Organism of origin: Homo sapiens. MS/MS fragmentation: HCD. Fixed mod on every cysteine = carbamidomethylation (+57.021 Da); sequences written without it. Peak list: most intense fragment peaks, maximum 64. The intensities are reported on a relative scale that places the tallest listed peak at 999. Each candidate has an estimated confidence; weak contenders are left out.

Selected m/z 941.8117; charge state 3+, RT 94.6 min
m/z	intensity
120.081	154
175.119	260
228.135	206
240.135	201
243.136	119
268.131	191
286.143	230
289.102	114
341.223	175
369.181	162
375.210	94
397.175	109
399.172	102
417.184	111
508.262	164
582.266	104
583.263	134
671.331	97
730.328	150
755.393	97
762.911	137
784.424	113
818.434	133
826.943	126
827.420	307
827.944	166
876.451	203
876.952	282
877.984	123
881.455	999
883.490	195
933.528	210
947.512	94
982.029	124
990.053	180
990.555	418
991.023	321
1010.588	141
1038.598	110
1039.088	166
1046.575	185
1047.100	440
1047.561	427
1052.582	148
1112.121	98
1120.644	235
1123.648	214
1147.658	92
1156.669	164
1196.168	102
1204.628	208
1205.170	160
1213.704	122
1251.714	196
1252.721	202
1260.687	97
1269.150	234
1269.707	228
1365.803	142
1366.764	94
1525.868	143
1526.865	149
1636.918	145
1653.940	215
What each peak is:
y1 +R: 175.12
y7: 881.46
y14^2: 876.45
a2: 243.14
imm. F: 120.08
y14^2+i: 876.95
First choice: [Acetyl]-DLENAFLNLVQCIQNKPLYFADR, tentative
Observed mass: 2822.413 Da